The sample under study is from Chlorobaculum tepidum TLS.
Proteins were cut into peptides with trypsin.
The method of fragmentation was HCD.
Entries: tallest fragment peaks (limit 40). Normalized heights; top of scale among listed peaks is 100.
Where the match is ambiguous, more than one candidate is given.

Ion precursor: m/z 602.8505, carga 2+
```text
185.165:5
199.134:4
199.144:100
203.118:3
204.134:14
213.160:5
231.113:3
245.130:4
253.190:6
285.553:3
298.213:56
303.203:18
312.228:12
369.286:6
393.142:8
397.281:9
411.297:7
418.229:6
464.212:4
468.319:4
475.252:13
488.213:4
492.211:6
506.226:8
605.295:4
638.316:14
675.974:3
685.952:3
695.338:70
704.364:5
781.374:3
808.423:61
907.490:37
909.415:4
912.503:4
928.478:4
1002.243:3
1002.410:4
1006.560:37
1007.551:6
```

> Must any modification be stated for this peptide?
Negative.

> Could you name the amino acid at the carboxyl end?
K = lysine.

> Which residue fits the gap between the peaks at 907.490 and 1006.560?
Spacing 99.070 -> valine (V), residue mass 99.068.

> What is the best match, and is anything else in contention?
VVVVLGYGDVGK (almost certain, 99%)

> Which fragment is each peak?
185.165 -> int. VL-CO, 199.144 -> b2, 204.134 -> y2, 213.160 -> int. VL, 298.213 -> b3, 303.203 -> y3, 312.228 -> int. VVL, 369.286 -> a4, 393.142 -> int. GYGD, 397.281 -> b4, 411.297 -> int. VVVL, 418.229 -> y4, 475.252 -> y5, 638.316 -> y6, 695.338 -> y7, 808.423 -> y8, 907.490 -> y9, 1006.560 -> y10

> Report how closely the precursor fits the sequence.
The computed m/z is 602.8504; the error is therefore +0.1 ppm.